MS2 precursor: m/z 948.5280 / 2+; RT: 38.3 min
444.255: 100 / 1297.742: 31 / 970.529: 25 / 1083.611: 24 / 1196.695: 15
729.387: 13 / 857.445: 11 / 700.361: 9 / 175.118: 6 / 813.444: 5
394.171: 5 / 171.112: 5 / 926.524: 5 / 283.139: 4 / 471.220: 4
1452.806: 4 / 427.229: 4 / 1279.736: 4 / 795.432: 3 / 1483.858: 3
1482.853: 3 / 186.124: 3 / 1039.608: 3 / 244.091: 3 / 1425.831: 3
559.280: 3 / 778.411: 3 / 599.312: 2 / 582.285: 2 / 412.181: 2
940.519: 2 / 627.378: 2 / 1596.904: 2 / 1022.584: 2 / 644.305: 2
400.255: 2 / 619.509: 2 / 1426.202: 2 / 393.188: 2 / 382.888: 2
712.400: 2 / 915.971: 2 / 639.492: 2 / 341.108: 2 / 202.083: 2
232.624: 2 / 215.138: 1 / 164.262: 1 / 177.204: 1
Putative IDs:
* GIENGKTIILQGLDPATR	99%
Calculated monoisotopic mass: 1895.0476 Da | Matched intensity: 88% | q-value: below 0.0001 | Organism: Flavobacterium johnsoniae | Precursor neutral mass: 1895.041 Da | Residues the ladder does not order: G1-I2, G12-L13, P15-T17
Fragment assignments: b(2) 171.112 | y(1) 175.118 | GK internal 186.124 | TI internal 215.138 | EN internal 244.091 | GKTI internal 400.255 | y(4)-NH3 427.229 | y(4) 444.255 | b(5) 471.220 | y(5) 559.280 | b(6)-NH3 582.285 | b(6) 599.312 | b(7) 700.361 | y(7) 729.387 | b(8)-H2O 795.432 | b(8) 813.444 | y(8) 857.445 | b(9) 926.524 | y(9) 970.529 | b(10)-NH3 1022.584 | b(10) 1039.608 | y(10) 1083.611 | y(11) 1196.695 | y(12)-H2O 1279.736 | y(12) 1297.742 | y(13) 1425.831 | b(14) 1452.806 | y(14) 1482.853 | y(14) iso1 1483.858 | y(15) 1596.904

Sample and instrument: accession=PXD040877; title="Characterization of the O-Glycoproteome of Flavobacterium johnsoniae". Sample species: Flavobacterium johnsoniae UW101. Recorded for this sample: strain: UW101; extract: SDS-PAGE gel bands, trypsin digest. Protein digestion was performed with trypsin. Spectrometer: Orbitrap Fusion Lumos.